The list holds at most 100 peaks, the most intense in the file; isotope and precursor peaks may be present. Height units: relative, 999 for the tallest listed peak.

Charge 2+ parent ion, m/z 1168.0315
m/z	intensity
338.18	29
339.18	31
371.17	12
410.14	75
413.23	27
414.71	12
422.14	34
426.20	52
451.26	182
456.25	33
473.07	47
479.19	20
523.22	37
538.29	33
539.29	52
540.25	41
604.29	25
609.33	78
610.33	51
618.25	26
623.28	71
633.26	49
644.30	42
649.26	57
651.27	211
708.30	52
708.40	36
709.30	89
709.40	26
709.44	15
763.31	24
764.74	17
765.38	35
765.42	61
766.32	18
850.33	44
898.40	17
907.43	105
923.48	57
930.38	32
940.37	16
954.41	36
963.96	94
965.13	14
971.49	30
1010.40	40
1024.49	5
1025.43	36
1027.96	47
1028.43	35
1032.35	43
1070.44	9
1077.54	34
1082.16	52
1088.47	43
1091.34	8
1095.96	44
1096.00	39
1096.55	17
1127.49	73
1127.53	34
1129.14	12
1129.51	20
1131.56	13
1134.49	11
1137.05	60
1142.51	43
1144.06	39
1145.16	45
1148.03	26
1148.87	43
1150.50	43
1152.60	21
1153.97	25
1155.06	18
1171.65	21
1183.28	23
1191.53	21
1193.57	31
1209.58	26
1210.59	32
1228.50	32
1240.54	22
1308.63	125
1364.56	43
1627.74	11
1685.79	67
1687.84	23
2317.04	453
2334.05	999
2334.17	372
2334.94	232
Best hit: DFM[Oxidation]IQGGDFVNGDGTGVASIYR (confidence 0.99)
Molecular formula: C101H151N27O35S
Matched intensity: 25%
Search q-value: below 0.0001
Protein: Peptidyl-prolyl cis-trans isomerase H (PPIH, Q0P5D0)
Precursor neutral mass: 2334.048 Da
Residues the ladder does not order: D1-M3, G7-F9, G12-D13, G14-T15, Y21-R22
Labelled peaks: 651.27 -> b5+; 451.26 -> y3+; 1308.63 -> y13+; 609.33 -> y5+; 410.14 -> b3+; 623.28 -> a5+; 765.42 -> y7+; 923.48 -> y9+; 708.30 -> b6+; 610.33 -> y5+ M+1; 633.26 -> b5-H2O+; 1027.96 -> y20-H2O++; 644.30 -> b6-CH4SO+; 1010.40 -> b9-NH3+; 523.22 -> b4+; 708.40 -> y6+; 1077.54 -> y11-H2O+; 538.29 -> y4+; 338.18 -> y2+; 1209.58 -> y12+; 709.40 -> y6+ M+1; 1240.54 -> b11+; 898.40 -> y18-NH3++; 1627.74 -> y16+

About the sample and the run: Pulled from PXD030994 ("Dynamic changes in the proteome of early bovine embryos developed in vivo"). Organism: Bos taurus. The sample: strain: Holstein (donor dams); material: pooled embryos; setting: developed in vivo; time: 8-12 cell stage. The sample was digested using trypsin. The peptides were measured on timsTOF Pro.